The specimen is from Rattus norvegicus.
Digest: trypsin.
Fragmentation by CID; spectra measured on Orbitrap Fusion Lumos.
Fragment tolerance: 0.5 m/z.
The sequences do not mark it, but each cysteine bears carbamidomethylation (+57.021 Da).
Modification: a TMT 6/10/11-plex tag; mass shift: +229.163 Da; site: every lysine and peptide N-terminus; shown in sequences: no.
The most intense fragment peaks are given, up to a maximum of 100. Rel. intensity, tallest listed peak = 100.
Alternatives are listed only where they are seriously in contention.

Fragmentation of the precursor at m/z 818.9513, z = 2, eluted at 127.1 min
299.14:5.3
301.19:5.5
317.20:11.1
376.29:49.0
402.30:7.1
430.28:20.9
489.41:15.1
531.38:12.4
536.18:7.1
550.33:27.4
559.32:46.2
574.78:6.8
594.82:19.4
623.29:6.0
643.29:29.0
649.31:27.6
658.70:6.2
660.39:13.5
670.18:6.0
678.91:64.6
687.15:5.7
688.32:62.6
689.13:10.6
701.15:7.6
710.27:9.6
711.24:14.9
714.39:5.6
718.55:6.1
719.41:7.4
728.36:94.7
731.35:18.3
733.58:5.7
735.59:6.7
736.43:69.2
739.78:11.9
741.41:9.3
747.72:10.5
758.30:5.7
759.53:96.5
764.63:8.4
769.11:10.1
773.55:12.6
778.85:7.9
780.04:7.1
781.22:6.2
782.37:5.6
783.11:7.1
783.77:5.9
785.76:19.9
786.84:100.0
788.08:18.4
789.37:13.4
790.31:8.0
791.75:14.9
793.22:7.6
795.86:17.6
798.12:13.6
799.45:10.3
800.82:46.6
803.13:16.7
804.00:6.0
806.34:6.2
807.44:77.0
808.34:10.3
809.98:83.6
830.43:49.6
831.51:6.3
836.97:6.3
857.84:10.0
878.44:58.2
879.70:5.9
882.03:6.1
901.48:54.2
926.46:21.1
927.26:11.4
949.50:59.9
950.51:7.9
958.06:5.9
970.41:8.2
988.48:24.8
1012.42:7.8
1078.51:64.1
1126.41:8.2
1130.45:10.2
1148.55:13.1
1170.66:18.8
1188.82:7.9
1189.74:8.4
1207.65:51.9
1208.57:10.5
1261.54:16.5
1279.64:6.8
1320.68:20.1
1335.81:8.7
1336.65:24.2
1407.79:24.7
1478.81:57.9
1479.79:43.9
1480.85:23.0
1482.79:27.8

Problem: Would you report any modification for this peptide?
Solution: No.

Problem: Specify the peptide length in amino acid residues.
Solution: A total of 11 residues.

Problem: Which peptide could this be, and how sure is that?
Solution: SIEEAAASCIK, confident

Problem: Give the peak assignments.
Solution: 317.20 b1; 376.29 y1; 402.30 a2; 430.28 b2; 489.41 y2; 531.38 a3; 559.32 b3; 649.31 y3; 660.39 a4; 688.32 b4; 689.13 b4 M+1; 719.41 y4-NH3; 731.35 a5; 736.43 y4; 741.41 b5-H2O; 759.53 b5; 807.44 y5; 808.34 y5 M+1; 809.98 parent-H2O++; 830.43 b6; 831.51 b6 M+1; 878.44 y6; 901.48 b7; 949.50 y7; 950.51 y7 M+1; 970.41 b8-H2O; 988.48 b8; 1078.51 y8; 1130.45 b9-H2O; 1148.55 b9; 1207.65 y9; 1208.57 y9 M+1; 1261.54 b10; 1320.68 y10

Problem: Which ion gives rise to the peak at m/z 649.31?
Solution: The ion y3 accounts for m/z 649.31: the last 3 residues (CIK), charge 1+.

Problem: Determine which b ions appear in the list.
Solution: b1, b2, b3, b4, b5, b6, b7, b8, b9 and b10.

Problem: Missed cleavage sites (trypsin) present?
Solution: Zero missed sites.